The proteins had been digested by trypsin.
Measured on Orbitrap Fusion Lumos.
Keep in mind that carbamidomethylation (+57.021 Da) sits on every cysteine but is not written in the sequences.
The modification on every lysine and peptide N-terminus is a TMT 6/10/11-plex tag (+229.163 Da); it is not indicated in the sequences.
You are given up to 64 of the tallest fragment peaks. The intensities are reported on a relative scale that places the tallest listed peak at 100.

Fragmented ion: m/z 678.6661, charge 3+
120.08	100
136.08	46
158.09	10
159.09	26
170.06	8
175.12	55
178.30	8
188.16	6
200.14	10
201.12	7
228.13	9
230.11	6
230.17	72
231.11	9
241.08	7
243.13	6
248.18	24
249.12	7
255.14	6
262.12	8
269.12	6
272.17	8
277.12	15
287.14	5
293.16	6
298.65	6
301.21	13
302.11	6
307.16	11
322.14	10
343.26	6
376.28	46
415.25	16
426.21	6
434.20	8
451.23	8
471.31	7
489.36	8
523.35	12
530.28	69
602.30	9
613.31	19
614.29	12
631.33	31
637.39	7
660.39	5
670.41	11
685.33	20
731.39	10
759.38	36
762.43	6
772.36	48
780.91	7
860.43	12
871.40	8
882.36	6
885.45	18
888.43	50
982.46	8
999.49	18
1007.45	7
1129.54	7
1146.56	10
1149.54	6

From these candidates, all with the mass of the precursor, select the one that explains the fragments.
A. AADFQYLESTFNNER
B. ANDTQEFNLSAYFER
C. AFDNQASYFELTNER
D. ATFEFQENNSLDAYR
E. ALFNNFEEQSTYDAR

(B)
Number of matched b and y ions: 3 for A, 15 for B, 2 for C, 2 for D and 2 for E.

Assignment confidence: 99%
Ions assigned: 120.08 is F immonium, 136.08 is Y immonium, 158.09 is y1-17, 175.12 is y1, 200.14 is internal NL-28, 201.12 is internal LS, 228.13 is internal NL, 230.11 is internal TQ, 230.17 is whole tag, 249.12 is internal EF-28, 262.12 is internal FN, 277.12 is internal EF, 287.14 is y2-17, 298.65 is y4-18^2, 301.21 is b1, 322.14 is internal SAY, 415.25 is b2, 434.20 is y3-17, 451.23 is y3, 530.28 is b3, 613.31 is b4-18, 614.29 is y4, 631.33 is b4, 685.33 is y5, 731.39 is a5, 759.38 is b5, 772.36 is y6, 860.43 is a6, 871.40 is b6-17, 885.45 is y7, 888.43 is b6, 982.46 is y8-17, 999.49 is y8, 1129.54 is y9-17, 1146.56 is y9, 1149.54 is b8